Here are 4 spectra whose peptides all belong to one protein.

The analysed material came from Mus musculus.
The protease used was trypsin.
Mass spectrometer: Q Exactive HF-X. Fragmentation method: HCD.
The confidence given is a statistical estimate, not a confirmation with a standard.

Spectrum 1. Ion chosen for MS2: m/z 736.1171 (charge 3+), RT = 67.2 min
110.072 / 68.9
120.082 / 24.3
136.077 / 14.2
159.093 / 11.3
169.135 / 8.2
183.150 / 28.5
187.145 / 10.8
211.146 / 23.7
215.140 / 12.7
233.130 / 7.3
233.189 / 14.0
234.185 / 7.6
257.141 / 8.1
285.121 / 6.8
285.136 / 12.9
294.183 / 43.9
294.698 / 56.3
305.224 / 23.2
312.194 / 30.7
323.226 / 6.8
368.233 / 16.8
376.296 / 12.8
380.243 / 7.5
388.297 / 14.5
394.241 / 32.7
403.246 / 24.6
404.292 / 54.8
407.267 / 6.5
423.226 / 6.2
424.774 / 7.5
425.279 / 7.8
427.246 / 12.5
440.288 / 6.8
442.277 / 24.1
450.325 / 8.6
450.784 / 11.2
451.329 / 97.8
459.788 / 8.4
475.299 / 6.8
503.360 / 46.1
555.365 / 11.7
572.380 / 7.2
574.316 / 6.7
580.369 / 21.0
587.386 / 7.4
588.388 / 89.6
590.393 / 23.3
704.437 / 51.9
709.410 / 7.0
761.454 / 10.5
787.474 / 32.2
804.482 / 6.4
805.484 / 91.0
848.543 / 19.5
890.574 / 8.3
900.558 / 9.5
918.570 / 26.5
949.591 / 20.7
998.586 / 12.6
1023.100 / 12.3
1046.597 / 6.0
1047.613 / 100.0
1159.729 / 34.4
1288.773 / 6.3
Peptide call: (+304.21)-VVSNTIEPLTLFHK(+304.21)
Assignment confidence: 99%
Marked peaks: 110.07 = imm(H), 120.08 = imm(F), 183.15 = PL-28 internal, 187.15 = TI-28 internal, 211.15 = PL internal, 215.14 = TI internal, 257.14 = FH-28 internal, 285.14 = FH internal, 294.18 = PLT-18 internal, 294.70 = y2^2, 312.19 = PLT internal, 368.23 = y3^2, 376.30 = a1, 404.29 = b1, 424.77 = y4^2, 425.28 = PLTL internal, 451.33 = y1, 475.30 = y5^2, 503.36 = b2, 572.38 = b3-18, 580.37 = y7^2, 588.39 = y2, 590.39 = b3, 704.44 = b4, 709.41 = PLTLFH internal, 787.47 = b5-18, 805.48 = b5, 848.54 = y4, 890.57 = a6, 900.56 = b6-18, 918.57 = b6, 949.59 = y5, 1047.61 = b7, 1159.73 = y7, 1288.77 = y8

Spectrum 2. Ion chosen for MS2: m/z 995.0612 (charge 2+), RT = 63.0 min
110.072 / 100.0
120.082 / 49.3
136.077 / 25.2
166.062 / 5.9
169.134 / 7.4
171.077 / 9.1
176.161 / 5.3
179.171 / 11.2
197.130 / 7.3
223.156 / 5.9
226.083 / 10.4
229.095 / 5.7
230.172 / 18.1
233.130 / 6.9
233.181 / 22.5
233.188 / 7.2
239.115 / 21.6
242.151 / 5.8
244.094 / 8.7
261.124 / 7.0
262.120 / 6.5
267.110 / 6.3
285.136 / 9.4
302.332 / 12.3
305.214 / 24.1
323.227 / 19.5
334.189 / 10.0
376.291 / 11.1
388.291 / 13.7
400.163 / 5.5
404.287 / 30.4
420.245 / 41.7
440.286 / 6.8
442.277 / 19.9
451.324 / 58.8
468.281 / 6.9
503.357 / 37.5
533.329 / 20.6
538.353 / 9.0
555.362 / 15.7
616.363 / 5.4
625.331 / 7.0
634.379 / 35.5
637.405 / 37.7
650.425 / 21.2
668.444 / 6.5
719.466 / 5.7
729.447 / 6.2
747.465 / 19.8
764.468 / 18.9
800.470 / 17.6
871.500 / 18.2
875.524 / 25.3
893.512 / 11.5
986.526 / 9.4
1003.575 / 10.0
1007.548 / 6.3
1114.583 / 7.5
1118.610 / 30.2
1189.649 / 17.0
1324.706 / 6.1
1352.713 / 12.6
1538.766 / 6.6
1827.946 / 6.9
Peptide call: (+304.21)-DITLQQDAYWK(+304.21)
Assignment confidence: 99%
Marked peaks: 136.08 = imm(Y), 420.25 = b1, 451.32 = y1, 533.33 = b2, 616.36 = b3-18, 634.38 = b3, 637.41 = y2, 719.47 = a4, 729.45 = b4-18, 747.47 = b4, 800.47 = y3, 871.50 = y4, 875.52 = b5, 986.53 = y5, 1003.58 = b6, 1118.61 = b7, 1189.65 = b8, 1352.71 = b9

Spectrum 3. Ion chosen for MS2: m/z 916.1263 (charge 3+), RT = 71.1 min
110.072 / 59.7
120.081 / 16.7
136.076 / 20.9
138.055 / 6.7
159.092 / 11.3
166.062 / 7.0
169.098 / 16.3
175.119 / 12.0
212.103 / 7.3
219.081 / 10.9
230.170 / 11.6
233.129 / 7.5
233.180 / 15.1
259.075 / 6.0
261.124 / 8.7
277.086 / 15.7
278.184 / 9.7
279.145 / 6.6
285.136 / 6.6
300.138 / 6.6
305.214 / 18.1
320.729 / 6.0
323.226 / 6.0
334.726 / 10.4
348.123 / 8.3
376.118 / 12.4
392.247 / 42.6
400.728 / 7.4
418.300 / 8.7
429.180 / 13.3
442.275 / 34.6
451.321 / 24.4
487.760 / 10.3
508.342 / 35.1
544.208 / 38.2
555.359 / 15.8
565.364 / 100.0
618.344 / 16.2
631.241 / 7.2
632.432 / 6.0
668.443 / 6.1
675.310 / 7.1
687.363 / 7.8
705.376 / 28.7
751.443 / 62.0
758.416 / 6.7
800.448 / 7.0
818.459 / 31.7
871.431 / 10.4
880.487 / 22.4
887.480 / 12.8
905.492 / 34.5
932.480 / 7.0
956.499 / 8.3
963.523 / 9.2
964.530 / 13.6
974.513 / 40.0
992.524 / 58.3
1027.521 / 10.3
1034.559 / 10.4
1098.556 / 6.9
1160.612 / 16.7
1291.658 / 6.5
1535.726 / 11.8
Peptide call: (+304.21)-SPESLSSPAMEDLAM(+15.99)EWGGK(+304.21)
Assignment confidence: 99%
Marked peaks: 159.09 = imm(W), 169.10 = PA internal, 219.08 = AM(+15.99) internal, 259.08 = M(+15.99)E-18 internal, 277.09 = M(+15.99)E internal, 300.14 = PAM internal, 305.21 = whole tag, 348.12 = AM(+15.99)E internal, 376.12 = MED internal, 392.25 = b1, 429.18 = PAME internal, 451.32 = y1, 508.34 = y2, 544.21 = PAMED internal, 565.36 = y3, 618.34 = b3, 687.36 = b4-18, 705.38 = b4, 751.44 = y4, 800.45 = b5-18, 818.46 = b5, 880.49 = y5, 887.48 = b6-18, 905.49 = b6, 963.52 = y6-64, 964.53 = a7, 974.51 = b7-18, 992.52 = b7, 1027.52 = y6, 1034.56 = y7-64, 1098.56 = y7, 1160.61 = b9, 1291.66 = b10, 1535.73 = b12

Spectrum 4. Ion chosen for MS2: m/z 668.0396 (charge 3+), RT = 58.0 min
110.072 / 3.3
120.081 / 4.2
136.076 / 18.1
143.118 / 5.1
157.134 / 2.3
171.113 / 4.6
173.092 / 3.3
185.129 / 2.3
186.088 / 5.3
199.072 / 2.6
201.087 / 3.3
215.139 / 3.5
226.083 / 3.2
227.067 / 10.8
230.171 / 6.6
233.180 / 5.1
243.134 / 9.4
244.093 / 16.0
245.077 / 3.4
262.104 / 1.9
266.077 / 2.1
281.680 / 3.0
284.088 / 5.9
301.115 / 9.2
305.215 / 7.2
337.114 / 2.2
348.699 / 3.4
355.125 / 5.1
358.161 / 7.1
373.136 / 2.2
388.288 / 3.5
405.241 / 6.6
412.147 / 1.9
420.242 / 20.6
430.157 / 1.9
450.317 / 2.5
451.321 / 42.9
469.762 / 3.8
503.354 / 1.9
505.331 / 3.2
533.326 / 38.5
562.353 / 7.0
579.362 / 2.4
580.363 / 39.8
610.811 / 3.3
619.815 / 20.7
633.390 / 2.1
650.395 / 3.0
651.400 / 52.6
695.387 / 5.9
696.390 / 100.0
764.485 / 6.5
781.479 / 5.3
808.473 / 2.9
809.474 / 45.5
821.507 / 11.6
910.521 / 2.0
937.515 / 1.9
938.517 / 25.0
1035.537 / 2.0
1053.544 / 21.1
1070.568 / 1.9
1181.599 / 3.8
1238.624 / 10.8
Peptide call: (+304.21)-DLYLEDQGLAEK(+304.21)
Assignment confidence: 99%
Marked peaks: 136.08 = imm(Y), 143.12 = GL-28 internal, 157.13 = LA-28 internal, 171.11 = GL internal, 173.09 = AE-28 internal, 185.13 = LA internal, 186.09 = QG internal, 201.09 = AE internal, 215.14 = LE-28 internal, 227.07 = ED-18 internal, 243.13 = LE internal, 244.09 = DQ internal, 245.08 = ED internal, 281.68 = y2-18^2, 301.12 = DQG internal, 305.22 = whole tag, 355.13 = EDQ-18 internal, 358.16 = LED internal, 373.14 = EDQ internal, 420.24 = b1, 430.16 = EDQG internal, 451.32 = y1, 505.33 = a2, 533.33 = b2, 562.35 = y2-18, 580.36 = y2, 633.39 = y3-18, 651.40 = y3, 696.39 = b3, 764.49 = y4, 781.48 = a4, 809.47 = b4, 821.51 = y5, 910.52 = a5, 938.52 = b5, 1035.54 = b6-18, 1053.54 = b6, 1181.60 = b7, 1238.62 = b8

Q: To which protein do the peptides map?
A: Microtubule-associated protein 1A (Map1a, Q9QYR6).